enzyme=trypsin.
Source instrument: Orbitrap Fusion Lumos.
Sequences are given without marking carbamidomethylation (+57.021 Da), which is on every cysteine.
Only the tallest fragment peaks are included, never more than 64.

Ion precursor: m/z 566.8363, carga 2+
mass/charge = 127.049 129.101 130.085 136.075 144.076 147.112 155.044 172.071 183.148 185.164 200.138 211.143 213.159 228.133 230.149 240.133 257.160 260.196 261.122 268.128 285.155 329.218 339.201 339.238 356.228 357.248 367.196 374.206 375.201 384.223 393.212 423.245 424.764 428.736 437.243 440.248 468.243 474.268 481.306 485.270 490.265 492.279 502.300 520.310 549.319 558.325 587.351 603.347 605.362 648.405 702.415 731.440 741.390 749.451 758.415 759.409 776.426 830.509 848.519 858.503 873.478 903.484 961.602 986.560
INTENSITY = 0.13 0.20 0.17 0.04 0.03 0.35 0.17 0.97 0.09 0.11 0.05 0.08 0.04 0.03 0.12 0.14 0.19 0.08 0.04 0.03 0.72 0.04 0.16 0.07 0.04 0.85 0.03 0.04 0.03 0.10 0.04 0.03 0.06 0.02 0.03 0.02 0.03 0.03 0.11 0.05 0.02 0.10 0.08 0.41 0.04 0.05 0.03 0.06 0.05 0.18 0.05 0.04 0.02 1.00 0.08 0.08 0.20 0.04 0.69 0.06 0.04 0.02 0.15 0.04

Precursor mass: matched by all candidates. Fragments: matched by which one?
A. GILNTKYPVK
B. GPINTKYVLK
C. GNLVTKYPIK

GNLVTKYPIK, labeled C. Matched b and y ions per candidate: 2 for A, 5 for B and 18 for C.

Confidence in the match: almost certain
Fragment ions:
129.10,y1-H2O
130.09,y1-NH3
136.08,imm(Y)
144.08,a2
147.11,y1
155.04,b2-NH3
172.07,b2
183.15,PI-CO internal
185.16,LV-CO internal
200.14,NL-CO internal
211.14,PI internal
213.16,LV internal
228.13,NL internal
230.15,TK internal
257.16,a3
260.20,y2
261.12,YP internal
268.13,b3-NH3
285.16,b3
329.22,VTK internal
339.24,y3-H2O
356.23,a4
357.25,y3
367.20,b4-NH3
374.21,YPI internal
375.20,TKY-H2O internal
384.22,b4
393.21,TKY internal
424.76,y7^2
437.24,b8^2
468.24,b5-NH3
481.31,y8^2
485.27,b5
490.27,TKYP internal
492.28,VTKY internal
502.30,y4-H2O
520.31,y4
558.33,precursor-NH3^2
648.41,y5
731.44,y6-H2O
749.45,y6
758.42,b7-H2O
776.43,b7
830.51,y7-H2O
848.52,y7
873.48,b8
961.60,y8
986.56,b9